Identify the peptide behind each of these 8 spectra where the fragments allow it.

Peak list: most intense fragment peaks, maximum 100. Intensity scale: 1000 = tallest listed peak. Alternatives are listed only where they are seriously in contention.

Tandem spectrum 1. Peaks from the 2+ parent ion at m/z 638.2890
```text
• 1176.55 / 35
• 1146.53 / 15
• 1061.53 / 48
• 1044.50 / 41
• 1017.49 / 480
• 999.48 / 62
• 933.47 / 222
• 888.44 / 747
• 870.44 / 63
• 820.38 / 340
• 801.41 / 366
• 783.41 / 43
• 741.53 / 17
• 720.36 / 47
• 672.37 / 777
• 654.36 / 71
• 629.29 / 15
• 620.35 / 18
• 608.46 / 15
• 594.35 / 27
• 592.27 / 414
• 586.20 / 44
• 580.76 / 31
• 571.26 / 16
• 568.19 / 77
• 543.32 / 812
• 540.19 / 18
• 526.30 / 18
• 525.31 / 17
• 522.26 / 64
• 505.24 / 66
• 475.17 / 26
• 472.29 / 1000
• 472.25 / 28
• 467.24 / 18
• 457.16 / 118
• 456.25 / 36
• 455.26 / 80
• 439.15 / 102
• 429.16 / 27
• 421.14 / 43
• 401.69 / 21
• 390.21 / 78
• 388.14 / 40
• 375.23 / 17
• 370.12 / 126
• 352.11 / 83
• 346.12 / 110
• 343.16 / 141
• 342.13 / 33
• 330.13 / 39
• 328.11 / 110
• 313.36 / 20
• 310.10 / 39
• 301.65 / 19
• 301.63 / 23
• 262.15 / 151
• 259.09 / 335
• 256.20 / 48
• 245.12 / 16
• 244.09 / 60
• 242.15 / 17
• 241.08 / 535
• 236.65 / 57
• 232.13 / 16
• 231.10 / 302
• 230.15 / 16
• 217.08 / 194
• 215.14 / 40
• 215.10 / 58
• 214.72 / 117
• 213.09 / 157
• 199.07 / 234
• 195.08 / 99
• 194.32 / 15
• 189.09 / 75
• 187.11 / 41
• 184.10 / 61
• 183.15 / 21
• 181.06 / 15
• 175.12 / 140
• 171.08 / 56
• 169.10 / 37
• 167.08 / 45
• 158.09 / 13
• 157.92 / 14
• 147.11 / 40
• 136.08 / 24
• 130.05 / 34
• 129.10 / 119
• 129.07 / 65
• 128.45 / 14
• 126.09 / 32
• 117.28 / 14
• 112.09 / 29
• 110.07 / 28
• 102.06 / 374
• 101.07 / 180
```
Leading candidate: EEESEEAPISR
Probability correct: 99%
Modifications: none; Bond coverage: 10 of 10; Measured neutral mass: 1274.563 Da
Identified fragments: 472.29 -> y4+, 543.32 -> y5+, 672.37 -> y6+, 888.44 -> y8+, 241.08 -> b2-H2O+, 1017.49 -> y9+, 102.06 -> a1+, 801.41 -> y7+, 259.09 -> b2+, 231.10 -> a2+, 199.07 -> internal ES-H2O, 217.08 -> internal ES, 262.15 -> y2+, 175.12 -> y1+, 370.12 -> b3-H2O+, 457.16 -> b4-H2O+, 346.12 -> internal EES, 328.11 -> internal EES-H2O, 455.26 -> y4-NH3+, 189.09 -> internal ES-CO, 654.36 -> y6-H2O+, 870.44 -> y8-H2O+, 999.48 -> y9-H2O+, 586.20 -> b5-H2O+, 388.14 -> b3+, 330.13 -> internal EEA, 169.10 -> internal AP, 112.09 -> imm(R-NH3), 475.17 -> b4+, 526.30 -> y5-NH3+, 525.31 -> y5-H2O+, 375.23 -> y3+, 245.12 -> y2-NH3+, 1146.53 -> y10+, 158.09 -> y1-NH3+

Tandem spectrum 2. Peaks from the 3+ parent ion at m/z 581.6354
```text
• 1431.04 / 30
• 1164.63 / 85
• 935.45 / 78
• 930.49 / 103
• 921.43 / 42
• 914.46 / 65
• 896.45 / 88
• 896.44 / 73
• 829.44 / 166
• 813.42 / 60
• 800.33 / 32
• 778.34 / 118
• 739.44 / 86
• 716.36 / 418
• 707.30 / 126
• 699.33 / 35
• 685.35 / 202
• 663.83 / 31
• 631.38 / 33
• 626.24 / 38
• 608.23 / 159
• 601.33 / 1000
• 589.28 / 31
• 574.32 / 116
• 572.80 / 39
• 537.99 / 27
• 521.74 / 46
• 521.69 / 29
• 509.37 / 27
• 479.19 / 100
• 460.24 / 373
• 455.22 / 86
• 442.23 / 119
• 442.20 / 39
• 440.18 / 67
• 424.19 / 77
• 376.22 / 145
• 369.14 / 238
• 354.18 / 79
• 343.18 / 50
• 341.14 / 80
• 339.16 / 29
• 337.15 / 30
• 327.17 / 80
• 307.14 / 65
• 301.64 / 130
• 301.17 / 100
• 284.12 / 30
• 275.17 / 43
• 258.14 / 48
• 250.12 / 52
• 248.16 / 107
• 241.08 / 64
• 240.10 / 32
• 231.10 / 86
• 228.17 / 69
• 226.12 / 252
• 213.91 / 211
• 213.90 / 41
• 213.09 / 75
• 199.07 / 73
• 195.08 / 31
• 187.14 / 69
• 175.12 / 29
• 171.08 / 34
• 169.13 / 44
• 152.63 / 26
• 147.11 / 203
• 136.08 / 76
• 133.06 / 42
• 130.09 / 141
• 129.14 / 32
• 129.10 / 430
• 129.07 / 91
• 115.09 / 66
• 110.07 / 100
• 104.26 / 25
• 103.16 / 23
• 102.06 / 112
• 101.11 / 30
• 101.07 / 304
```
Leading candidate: KTETPQQTIDPQTQK
Probability correct: 99%
Modifications: none; Bond coverage: 9 of 14; Source protein: Fibrinogen gamma chain (fgg.S, A0A1L8HLM6); Organism: Xenopus laevis; Measured neutral mass: 1741.884 Da
Identified fragments: 601.33 -> y5+, 129.10 -> y1-H2O+, 716.36 -> y6+, 460.24 -> b4+, 101.07 -> imm(Q), 226.12 -> internal PQ, 147.11 -> y1+, 685.35 -> b6+, 829.44 -> y7+, 376.22 -> y3+, 130.09 -> y1-NH3+, 442.23 -> b4-H2O+, 102.06 -> imm(E), 930.49 -> y8+, 301.17 -> y5++, 896.45 -> b8-H2O+, 231.10 -> internal TE, 455.22 -> internal TPQQ, 341.14 -> internal DPQ, 327.17 -> internal TPQ, 354.18 -> internal PQQ, 213.09 -> internal DP, 914.46 -> b8+, 813.42 -> b7+, 343.18 -> b6++, 258.14 -> y2-NH3+, 275.17 -> y2+, 699.33 -> y6-NH3+, 101.11 -> a1+

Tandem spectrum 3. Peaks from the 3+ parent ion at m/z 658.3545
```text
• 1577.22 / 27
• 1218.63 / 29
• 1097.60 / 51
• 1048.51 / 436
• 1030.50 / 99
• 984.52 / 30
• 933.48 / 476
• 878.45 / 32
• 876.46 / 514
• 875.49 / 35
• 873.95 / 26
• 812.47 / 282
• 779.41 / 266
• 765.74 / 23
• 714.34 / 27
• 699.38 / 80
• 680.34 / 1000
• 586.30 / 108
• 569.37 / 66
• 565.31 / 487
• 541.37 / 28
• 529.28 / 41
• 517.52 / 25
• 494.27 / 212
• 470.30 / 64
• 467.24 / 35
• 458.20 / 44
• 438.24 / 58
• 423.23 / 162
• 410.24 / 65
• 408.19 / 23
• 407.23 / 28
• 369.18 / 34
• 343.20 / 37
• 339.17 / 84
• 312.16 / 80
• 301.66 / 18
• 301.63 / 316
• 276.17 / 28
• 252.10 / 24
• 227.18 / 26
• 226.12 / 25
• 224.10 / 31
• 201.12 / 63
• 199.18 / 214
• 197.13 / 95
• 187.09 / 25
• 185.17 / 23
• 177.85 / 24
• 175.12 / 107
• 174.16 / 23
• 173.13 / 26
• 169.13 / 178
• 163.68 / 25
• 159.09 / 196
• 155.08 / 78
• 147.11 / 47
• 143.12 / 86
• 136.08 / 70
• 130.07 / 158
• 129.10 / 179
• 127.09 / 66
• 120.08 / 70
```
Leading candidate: LIKDVWGIDGPVDAAFTR
Probability correct: 99%
Modifications: none; Bond coverage: 15 of 17; Measured neutral mass: 1972.042 Da
Identified fragments: 680.34 -> y6+, 876.46 -> y8+, 565.31 -> y5+, 933.48 -> y9+, 1048.51 -> y10+, 812.47 -> b7+, 779.41 -> y7+, 199.18 -> a2+, 494.27 -> y4+, 159.09 -> imm(W), 169.13 -> b3-H2O++, 423.23 -> y3+, 175.12 -> y1+, 1030.50 -> y10-H2O+, 197.13 -> internal PV, 312.16 -> internal PVD, 155.08 -> internal GP, 120.08 -> imm(F), 127.09 -> internal GP-CO, 569.37 -> b5+, 470.30 -> b4+, 1097.60 -> b10+, 458.20 -> internal DVWG, 529.28 -> internal KDVW, 343.20 -> internal KDV, 467.24 -> y9++, 369.18 -> internal DGPV, 1218.63 -> y12+, 541.37 -> a5+, 276.17 -> y2+, 873.95 -> y16++, 227.18 -> b2+

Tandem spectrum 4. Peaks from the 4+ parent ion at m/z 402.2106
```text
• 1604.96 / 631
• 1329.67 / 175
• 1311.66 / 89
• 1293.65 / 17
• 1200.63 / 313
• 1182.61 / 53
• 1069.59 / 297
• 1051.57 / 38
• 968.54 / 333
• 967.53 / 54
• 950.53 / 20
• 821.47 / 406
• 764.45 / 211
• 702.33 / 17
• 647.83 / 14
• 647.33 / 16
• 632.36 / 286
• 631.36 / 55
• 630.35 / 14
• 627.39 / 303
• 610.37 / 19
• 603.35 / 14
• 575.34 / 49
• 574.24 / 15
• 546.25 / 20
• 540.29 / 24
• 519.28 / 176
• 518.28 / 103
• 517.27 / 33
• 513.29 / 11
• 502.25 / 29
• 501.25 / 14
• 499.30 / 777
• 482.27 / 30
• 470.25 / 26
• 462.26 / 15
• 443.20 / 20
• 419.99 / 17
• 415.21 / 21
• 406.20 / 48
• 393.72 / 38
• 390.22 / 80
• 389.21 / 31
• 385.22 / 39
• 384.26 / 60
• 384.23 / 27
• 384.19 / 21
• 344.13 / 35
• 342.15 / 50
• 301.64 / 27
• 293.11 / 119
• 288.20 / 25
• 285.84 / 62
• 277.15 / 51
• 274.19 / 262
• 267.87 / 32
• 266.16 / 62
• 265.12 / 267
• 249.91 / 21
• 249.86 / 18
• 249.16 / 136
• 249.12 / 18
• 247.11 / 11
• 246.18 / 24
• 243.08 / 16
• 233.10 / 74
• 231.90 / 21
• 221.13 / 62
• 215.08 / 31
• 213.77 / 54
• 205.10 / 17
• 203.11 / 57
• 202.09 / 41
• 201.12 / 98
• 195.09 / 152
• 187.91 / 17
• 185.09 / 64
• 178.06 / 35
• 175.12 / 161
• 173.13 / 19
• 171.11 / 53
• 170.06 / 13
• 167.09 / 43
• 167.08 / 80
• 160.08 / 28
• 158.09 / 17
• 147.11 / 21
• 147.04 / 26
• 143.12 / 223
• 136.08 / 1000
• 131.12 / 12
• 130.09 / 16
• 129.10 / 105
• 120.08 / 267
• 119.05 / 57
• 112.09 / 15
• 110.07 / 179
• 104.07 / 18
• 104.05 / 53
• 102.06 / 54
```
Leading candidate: IYEMTFGHKPNLR
Probability correct: 99%
Modifications: none; Bond coverage: 10 of 12; Measured neutral mass: 1604.813 Da
Identified fragments: 136.08 -> imm(Y), 499.30 -> y4+, 821.47 -> y7+, 968.54 -> y8+, 1200.63 -> y10+, 627.39 -> y5+, 1069.59 -> y9+, 120.08 -> imm(F), 265.12 -> internal YE-CO, 764.45 -> y6+, 110.07 -> imm(H), 1329.67 -> y11+, 175.12 -> y1+, 195.09 -> internal GH, 249.16 -> a2+, 293.11 -> internal YE, 1311.66 -> y11-H2O+, 233.10 -> internal MT, 266.16 -> internal HK, 221.13 -> internal TF-CO, 102.06 -> imm(E), 104.05 -> imm(M), 1182.61 -> y10-H2O+, 277.15 -> b2+, 342.15 -> internal FGH, 406.20 -> b3+, 167.09 -> internal GH-CO, 385.22 -> y3-NH3+, 1051.57 -> y9-H2O+, 215.08 -> internal MT-H2O, 482.27 -> y4-NH3+, 384.23 -> y3-H2O+, 470.25 -> internal FGHK, 288.20 -> y2+, 443.20 -> internal TFGH, 610.37 -> y5-NH3+, 249.12 -> internal TF, 158.09 -> y1-NH3+, 205.10 -> internal MT-CO, 112.09 -> imm(R-NH3)

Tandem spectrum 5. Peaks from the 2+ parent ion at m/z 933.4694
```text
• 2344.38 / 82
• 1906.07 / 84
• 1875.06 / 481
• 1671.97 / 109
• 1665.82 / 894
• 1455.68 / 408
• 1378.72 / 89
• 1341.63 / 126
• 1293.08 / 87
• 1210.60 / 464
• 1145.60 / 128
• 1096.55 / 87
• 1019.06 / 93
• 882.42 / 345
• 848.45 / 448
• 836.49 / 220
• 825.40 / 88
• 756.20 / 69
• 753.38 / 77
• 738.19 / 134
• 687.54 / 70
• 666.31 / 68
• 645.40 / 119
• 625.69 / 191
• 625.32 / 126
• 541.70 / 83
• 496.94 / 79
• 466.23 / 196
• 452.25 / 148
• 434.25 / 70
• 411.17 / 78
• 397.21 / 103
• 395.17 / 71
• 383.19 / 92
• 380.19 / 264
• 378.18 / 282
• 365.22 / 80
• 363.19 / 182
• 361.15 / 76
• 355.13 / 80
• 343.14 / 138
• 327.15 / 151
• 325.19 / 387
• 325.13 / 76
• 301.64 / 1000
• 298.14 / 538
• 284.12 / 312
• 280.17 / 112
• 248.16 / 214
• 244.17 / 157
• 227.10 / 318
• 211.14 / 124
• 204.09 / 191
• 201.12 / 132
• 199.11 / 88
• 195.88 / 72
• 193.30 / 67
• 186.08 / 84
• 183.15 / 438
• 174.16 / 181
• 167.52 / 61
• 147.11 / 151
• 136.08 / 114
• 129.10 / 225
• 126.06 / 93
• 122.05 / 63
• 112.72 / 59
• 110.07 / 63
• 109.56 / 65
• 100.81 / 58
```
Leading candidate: ISPINMNTIEQYVDTK
Probability correct: 99%
Modifications: none; Bond coverage: 11 of 15; Source protein: Fibrinogen like 2 L homeolog precursor (fgl2.L, Q5U565); Organism: Xenopus laevis; Measured neutral mass: 1864.924 Da
Identified fragments: 1665.82 -> y14+, 1210.60 -> y10+, 1455.68 -> y12+, 325.19 -> internal PIN, 882.42 -> y7+, 129.10 -> y1-H2O+, 248.16 -> y2+, 363.19 -> y3+, 147.11 -> y1+, 201.12 -> b2+, 1341.63 -> y11+, 625.32 -> y5+, 136.08 -> imm(Y), 280.17 -> b3-H2O+, 1096.55 -> y9+, 753.38 -> y6+

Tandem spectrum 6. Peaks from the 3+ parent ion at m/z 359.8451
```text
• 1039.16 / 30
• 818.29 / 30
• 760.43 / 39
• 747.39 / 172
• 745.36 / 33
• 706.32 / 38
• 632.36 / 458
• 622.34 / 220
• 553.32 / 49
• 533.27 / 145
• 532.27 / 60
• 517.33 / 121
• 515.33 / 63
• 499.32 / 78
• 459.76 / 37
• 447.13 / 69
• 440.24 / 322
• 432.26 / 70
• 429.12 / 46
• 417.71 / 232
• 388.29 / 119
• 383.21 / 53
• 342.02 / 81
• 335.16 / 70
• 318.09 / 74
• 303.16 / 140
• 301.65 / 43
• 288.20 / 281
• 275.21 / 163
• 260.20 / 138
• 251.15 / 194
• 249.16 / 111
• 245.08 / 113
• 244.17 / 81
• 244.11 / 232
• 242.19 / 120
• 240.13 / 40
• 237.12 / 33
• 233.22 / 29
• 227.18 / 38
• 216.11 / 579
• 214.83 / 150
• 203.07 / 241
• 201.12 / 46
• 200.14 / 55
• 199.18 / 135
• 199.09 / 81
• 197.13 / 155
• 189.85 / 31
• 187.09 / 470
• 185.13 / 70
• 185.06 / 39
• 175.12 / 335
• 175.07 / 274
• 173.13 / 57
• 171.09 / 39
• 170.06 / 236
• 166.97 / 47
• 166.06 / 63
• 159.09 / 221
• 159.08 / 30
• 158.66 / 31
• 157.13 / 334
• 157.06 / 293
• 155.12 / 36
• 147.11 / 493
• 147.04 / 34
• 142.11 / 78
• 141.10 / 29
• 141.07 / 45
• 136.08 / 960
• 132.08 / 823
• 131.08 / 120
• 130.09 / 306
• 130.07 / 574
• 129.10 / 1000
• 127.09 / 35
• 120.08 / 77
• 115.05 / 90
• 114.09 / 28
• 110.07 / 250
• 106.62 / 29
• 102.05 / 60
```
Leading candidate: GWSDDELKK
Probability correct: 99%
Modifications: none; Bond coverage: 7 of 8; Measured neutral mass: 1076.513 Da
Identified fragments: 129.10 -> y1-H2O+, 216.11 -> a2+, 147.11 -> y1+, 632.36 -> y5+, 130.09 -> y1-NH3+, 417.71 -> y7++, 244.11 -> b2+, 159.09 -> imm(W), 747.39 -> y6+, 275.21 -> y2+, 517.33 -> y4+, 388.29 -> y3+, 499.32 -> y4-H2O+, 318.09 -> internal SDD, 447.13 -> internal SDDE, 102.05 -> imm(E)

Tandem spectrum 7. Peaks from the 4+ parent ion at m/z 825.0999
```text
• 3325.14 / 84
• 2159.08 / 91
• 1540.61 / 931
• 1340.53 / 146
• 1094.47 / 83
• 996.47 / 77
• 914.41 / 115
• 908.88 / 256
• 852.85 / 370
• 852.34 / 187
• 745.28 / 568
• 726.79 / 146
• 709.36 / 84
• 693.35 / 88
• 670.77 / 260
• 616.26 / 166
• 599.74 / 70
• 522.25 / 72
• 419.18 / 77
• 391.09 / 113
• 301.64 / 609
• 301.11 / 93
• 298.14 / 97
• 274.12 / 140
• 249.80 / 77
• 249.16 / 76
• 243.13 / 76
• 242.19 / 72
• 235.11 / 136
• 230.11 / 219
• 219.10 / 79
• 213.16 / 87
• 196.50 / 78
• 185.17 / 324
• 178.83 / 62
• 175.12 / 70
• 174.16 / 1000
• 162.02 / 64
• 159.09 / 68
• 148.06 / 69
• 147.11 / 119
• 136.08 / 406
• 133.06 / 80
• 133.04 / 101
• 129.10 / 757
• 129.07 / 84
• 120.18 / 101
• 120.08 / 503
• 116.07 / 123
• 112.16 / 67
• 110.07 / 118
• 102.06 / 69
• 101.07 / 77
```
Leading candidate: STPSSETNFQEC[Carbamidomethyl]LLYAESSC[Carbamidomethyl]C[Carbamidomethyl]HANFTEK
Probability correct: 60%
Measured neutral mass: 3296.370 Da
Identified fragments: 1540.61 -> y13+, 129.10 -> y1-H2O+, 120.08 -> imm(F), 136.08 -> imm(Y), 852.85 -> y14++ M+1, 670.77 -> y11++, 908.88 -> y15++, 852.34 -> y14++, 616.26 -> internal PSSETN, 1340.53 -> y11+, 147.11 -> y1+, 110.07 -> imm(H), 133.04 -> imm(C(cam)), 709.36 -> y6+, 101.07 -> imm(Q), 102.06 -> imm(E)

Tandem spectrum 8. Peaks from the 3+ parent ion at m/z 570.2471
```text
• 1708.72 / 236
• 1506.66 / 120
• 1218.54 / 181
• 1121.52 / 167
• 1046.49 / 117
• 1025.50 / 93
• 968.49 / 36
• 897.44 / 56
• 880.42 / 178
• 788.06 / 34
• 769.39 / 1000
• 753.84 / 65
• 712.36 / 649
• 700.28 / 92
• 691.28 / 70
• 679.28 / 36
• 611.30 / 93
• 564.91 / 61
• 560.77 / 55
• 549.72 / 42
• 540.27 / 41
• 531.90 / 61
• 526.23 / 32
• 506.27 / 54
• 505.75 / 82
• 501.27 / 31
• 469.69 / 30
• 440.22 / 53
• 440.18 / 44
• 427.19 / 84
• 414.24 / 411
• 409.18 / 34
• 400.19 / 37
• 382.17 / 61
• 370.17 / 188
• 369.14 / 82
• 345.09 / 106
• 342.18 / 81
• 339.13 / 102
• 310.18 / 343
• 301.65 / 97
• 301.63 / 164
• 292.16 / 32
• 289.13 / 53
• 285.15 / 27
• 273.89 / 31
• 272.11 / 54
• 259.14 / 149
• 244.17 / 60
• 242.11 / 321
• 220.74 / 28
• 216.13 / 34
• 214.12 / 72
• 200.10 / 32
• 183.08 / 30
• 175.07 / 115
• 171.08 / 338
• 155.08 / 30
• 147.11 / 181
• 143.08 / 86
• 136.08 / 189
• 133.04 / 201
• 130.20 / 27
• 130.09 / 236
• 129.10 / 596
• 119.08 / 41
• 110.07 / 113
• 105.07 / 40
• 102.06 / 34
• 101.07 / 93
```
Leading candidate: DSC[Carbamidomethyl]KGDSGGPHATEYK
Probability correct: 90%
Modifications: carbamidomethylation on C3; Bond coverage: 8 of 15; Measured neutral mass: 1707.719 Da
Identified fragments: 129.10 -> y1-H2O+, 310.18 -> y2+, 130.09 -> y1-NH3+, 1708.72 -> precursor+, 133.04 -> imm(C(cam)), 136.08 -> imm(Y), 147.11 -> y1+, 1218.54 -> y12+, 1506.66 -> y14+, 1046.49 -> y10+, 175.07 -> a2+, 110.07 -> imm(H), 345.09 -> b3-H2O+, 611.30 -> y5+, 700.28 -> b14++, 691.28 -> b14-H2O++, 753.84 -> y14++, 531.90 -> y15+++, 549.72 -> b11++, 540.27 -> y4+, 102.06 -> imm(E), 292.16 -> y2-H2O+

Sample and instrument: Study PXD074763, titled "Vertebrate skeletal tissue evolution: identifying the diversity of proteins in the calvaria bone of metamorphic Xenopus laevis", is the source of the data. The sample was obtained from Xenopus laevis. Enzyme used for proteolysis: trypsin. Mass spectrometer used: Q Exactive HF-X. Charge deconvolution was applied to those fragments whose charge was readable.